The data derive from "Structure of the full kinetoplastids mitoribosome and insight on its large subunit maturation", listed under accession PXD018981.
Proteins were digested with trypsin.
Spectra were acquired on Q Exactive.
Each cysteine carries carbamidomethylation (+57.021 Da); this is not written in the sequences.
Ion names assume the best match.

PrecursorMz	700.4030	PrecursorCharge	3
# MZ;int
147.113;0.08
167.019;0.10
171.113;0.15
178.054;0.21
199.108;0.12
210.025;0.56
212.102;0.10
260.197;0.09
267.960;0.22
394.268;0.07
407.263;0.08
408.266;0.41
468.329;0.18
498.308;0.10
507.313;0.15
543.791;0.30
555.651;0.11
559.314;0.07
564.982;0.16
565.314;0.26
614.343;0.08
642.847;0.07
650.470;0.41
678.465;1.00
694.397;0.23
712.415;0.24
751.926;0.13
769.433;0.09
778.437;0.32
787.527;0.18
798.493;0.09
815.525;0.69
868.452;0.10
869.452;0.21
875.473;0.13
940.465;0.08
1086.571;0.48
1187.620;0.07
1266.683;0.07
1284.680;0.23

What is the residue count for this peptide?
It has 18 residues.

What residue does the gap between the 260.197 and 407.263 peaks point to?
The gap is 147.066, which matches phenylalanine (F), residue mass 147.068.

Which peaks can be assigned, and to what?
m/z 147.113: y1+
m/z 171.113: internal-PT-CO
m/z 199.108: internal-PT
m/z 212.102: internal-PN
m/z 260.197: y2+
m/z 407.263: y3+
m/z 408.266: b7++
m/z 468.329: b4+
m/z 498.308: b9-H2O++
m/z 507.313: b9++
m/z 543.791: y9++
m/z 642.847: y11++
m/z 650.470: a6+
m/z 678.465: b6+
m/z 694.397: b12++
m/z 712.415: y6+
m/z 769.433: b14-H2O++
m/z 778.437: b14++
m/z 787.527: a7+
m/z 798.493: b7-NH3+
m/z 815.525: b7+
m/z 875.473: y7+
m/z 1086.571: y9+
m/z 1187.620: y10+
m/z 1284.680: y11+

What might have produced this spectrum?
RVIVPIHPTPNYPAHFIK [very strong, 99%]

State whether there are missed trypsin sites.
n = 1; after R1.

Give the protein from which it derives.
Uncharacterized protein (C3747_264g21, A0A2V2VJD3, Trypanosoma cruzi), residues 19 to 36; number of other genes with the same peptide: 2.

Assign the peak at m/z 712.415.
Assignment for m/z 712.415: y6+, i.e. the last 6 residues (PAHFIK), charge 1+.